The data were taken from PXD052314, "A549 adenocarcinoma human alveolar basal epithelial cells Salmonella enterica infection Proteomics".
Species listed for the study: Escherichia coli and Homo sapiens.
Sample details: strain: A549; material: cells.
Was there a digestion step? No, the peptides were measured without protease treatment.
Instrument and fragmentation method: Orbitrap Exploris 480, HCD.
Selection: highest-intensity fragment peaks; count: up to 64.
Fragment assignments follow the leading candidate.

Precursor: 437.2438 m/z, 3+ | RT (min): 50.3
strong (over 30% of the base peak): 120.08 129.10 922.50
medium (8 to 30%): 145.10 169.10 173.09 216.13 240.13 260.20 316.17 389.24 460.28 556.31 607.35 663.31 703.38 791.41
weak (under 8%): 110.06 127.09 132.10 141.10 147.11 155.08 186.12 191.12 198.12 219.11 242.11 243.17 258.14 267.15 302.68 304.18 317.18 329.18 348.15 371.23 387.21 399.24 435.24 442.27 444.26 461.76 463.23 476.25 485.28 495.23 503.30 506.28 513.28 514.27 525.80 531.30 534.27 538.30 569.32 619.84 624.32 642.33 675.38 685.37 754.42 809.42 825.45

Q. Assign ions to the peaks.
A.
| m/z | ion |
|---|---|
| 132.10 | y1 |
| 260.20 | y2 |
| 389.24 | y3 |
| 460.28 | y4 |
| 607.35 | y5 |
| 304.18 | y5^2 |
| 754.42 | y6 |
| 825.45 | y7 |
| 922.50 | y8 |
| 461.76 | y8^2 |
| 525.80 | y9^2 |
| 569.32 | y10^2 |
| 619.84 | y11^2 |
| 173.09 | b2 |
| 485.28 | b5 |
| 556.31 | b6 |
| 703.38 | b7 |
| 243.17 | y2-NH3 |
| 371.23 | y3-H2O |
| 442.27 | y4-H2O |
| 155.08 | b2-H2O |
| 242.11 | b3-H2O |
| 538.30 | b6-H2O |
| 685.37 | b7-H2O |
| 145.10 | a2 |
| 675.38 | a7 |
| 141.10 | int(PA-CO) |
| 169.10 | int(PA) |
| 191.12 | int(AF-CO) |
| 198.12 | int(SK-H2O) |
| 216.13 | int(SK) |
| 219.11 | int(AF) |
| 240.13 | int(EK-H2O) |
| 258.14 | int(EK) |
| 316.17 | int(PAF) |
| 329.18 | int(AEK) |
| 348.15 | int(FAE) |
| 444.26 | int(KPAF) |
| 463.23 | int(PAFF) |
| 476.25 | int(FAEK) |
| 534.27 | int(PAFFA) |
| 663.31 | int(PAFFAE) |
| 120.08 | imm F |

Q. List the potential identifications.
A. ATSKPAFFAEKL
Chance of being right: 0.99
Next best: none in contention

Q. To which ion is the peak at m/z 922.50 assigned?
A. The signal at m/z 922.50 is annotated y8: the last 8 residues (PAFFAEKL), charge 1+.